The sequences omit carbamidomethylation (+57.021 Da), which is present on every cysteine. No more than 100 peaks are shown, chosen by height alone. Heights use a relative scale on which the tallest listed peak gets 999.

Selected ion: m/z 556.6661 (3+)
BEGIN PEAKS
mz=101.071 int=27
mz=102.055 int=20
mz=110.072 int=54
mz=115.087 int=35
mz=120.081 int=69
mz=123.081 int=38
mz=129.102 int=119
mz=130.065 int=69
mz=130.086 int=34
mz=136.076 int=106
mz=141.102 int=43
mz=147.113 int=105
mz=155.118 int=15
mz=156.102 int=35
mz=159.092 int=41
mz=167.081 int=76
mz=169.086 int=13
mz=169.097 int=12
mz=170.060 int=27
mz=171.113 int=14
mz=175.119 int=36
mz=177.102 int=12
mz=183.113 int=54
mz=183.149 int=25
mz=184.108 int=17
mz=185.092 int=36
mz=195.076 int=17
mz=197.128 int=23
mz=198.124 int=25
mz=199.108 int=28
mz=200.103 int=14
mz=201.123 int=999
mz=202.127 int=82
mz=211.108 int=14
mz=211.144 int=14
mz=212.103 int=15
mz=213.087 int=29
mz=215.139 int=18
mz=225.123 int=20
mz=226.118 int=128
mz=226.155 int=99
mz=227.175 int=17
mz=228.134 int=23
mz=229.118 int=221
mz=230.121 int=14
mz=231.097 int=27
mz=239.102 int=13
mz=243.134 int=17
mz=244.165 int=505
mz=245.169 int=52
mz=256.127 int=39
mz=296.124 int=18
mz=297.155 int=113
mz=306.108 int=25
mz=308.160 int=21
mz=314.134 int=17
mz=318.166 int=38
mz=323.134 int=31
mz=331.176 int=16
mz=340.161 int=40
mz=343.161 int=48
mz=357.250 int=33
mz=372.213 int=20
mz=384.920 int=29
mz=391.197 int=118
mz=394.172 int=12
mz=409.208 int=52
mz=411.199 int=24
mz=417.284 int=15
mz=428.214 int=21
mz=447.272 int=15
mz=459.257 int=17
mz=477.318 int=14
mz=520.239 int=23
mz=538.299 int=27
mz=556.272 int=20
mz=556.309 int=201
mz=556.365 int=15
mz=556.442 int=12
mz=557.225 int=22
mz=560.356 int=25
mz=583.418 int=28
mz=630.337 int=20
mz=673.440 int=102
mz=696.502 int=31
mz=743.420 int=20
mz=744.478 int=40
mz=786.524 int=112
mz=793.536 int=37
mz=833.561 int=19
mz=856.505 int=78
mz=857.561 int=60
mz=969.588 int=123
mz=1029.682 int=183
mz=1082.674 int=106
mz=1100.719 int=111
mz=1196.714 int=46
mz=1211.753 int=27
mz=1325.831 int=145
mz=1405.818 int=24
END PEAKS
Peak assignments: 147.11 y(1) +K; 244.17 y(2) +P; 357.25 y(3) +I; 583.42 y(5) +LL; 696.50 y(6) +I; 833.56 y(7) +H; 417.28 y(7)^2; 1029.68 y(9) +PV; 1100.72 y(10) +A; 1325.83 y(12) +PQ; 229.12 b(2) +DI; 343.16 b(3) +N; 129.10 y(1)-18; 130.09 y(1)-17; 226.16 y(2)-18; 1211.75 y(11)-17; 211.11 b(2)-18; 201.12 a(2); 141.10 int. AP-28; 169.10 int. AP; 183.15 int. IP-28; 184.11 int. NP-28; 197.13 int. PV; 198.12 int. PQ-28; 200.10 int. QA; 211.14 int. IP; 212.10 int. NP; 226.12 int. PQ; 227.18 int. IL; 228.13 int. IN; 297.16 int. PQA; 340.16 int. NPQ; 411.20 int. NPQA; 447.27 int. PVHI; 477.32 int. HILL; 560.36 int. PVHIL; 630.34 int. PQAPVH; 673.44 int. PVHILL; 101.07 imm. Q; 110.07 imm. H; 202.13 a(2) 13C; 230.12 b(2) 13C; 245.17 y(2) 13C
Interpretation: DINPQAPVHILLIPK
Match confidence: confident, 99%
Elemental formula: C78H130N20O20 | Share of listed intensity explained: 61% | Cleavages seen: 10 of 14 | Protein match: 14 kDa zinc-binding protein (LOC107800041, A0A1S4AQ32) | Measured neutral mass: 1666.976 Da | Residues whose order the peaks leave open: D1-I2, P4-Q5, P7-V8

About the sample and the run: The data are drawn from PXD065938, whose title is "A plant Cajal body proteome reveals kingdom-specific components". organism=Nicotiana benthamiana. Sample details: material: leaf; extract: streptavidin-enriched biotinylated proteins; treatment: biotin labelling; method: Q Exactive HF, top7; pooled peak list. For digestion, trypsin was used. Processing: isotope clusters collapsed and converted to charge 1; other peaks left as measured.